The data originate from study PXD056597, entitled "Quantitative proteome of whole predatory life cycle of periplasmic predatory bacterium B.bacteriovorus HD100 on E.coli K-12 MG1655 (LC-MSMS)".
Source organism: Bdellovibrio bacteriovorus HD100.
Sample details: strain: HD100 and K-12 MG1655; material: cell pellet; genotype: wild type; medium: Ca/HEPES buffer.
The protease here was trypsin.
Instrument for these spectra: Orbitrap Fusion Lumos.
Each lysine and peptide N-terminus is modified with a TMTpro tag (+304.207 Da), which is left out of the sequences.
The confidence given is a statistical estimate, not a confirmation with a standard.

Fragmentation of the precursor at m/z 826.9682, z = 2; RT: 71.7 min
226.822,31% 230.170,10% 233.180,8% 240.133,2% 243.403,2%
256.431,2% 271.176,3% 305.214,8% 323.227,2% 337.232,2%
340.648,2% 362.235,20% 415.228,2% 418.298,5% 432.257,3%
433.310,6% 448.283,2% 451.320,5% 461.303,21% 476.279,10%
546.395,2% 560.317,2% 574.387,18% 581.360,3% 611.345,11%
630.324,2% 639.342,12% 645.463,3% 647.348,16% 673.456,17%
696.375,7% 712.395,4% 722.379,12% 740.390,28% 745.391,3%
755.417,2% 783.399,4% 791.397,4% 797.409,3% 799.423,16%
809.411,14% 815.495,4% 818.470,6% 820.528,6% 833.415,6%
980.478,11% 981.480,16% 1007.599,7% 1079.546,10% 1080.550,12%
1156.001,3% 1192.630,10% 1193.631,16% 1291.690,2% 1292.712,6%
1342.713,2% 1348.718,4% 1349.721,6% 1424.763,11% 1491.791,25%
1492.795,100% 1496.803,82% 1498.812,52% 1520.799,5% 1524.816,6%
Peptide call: GVLVFGESQGSLR
ID confidence: high, 99%
Not ruled out: none
Elemental formula: C67[13C]7H122N18[15N]2O22
Error: +0.0 ppm
Backbone bonds with an ion: 8 of 12
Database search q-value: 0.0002
Neutral mass: 1651.922 Da
Stretches of unproven order: G6-E7, G10-R13
Identified fragments: y2-NH3 = 271.176; cleaved tag = 305.214; b1 = 362.235; y4-NH3 = 415.228; y4 = 432.257; a2 = 433.310; b2 = 461.303; a3 = 546.395; y5 = 560.317; b3 = 574.387; y6-NH3 = 630.324; a4 = 645.463; y6 = 647.348; b4 = 673.456; b5 = 820.528; y8 = 833.415; y9 = 980.478; y10 = 1079.546; y10 isotope = 1080.550; y11 = 1192.630; y12 = 1291.690